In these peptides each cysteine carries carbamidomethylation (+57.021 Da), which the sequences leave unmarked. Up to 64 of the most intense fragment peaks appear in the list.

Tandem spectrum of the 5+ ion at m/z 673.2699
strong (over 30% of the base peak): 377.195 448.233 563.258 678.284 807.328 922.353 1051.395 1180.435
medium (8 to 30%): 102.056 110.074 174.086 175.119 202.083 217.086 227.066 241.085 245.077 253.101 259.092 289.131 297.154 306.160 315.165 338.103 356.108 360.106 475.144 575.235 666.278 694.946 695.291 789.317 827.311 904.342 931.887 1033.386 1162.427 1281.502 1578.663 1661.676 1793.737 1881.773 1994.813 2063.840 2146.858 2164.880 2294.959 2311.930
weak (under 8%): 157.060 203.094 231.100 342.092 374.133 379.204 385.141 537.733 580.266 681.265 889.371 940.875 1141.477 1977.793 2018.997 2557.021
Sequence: NSIAGHGHDHDHGQDTGGSNSTEEDEDDAAMR
Reliability: very high
Could also be: none close
Formula: C129H192N46O59S; Precursor error: -0.8 ppm; Intensity explained: 79%; Cleavages seen: 18 of 31; Precursor neutral mass: 3361.313 Da; Stretches of unproven order: N1-S2, A4-D11, H12-D15, T16-G18
Peak annotations: 175.12 is y1+, 306.16 is y2+, 377.20 is y3+, 448.23 is y4+, 563.26 is y5+, 678.28 is y6+, 807.33 is y7+, 922.35 is y8+, 1051.40 is y9+, 1180.44 is y10+, 1281.50 is y11+, 202.08 is b2+, 315.17 is b3+, 1141.48 is b11+, 1578.66 is b15+, 1793.74 is b18+, 940.88 is b19++, 1994.81 is b20+, 2311.93 is b23+, 289.13 is y2-NH3+, 789.32 is y7-H2O+, 904.34 is y8-H2O+, 1033.39 is y9-H2O+, 1162.43 is y10-H2O+, 297.15 is b3-H2O+, 1661.68 is b16-H2O+, 931.89 is b19-H2O++, 1977.79 is b20-NH3+, 2063.84 is b21-H2O+, 2164.88 is b22-H2O+, 174.09 is a2+, 227.07 is int. ED-H2O, 245.08 is int. ED, 259.09 is int. EE, 342.09 is int. DED-H2O, 360.11 is int. DED, 102.06 is immonium E, 110.07 is immonium H

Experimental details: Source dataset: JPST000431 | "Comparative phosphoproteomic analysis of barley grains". Protease used: trypsin. Spectra from TripleTOF 5600.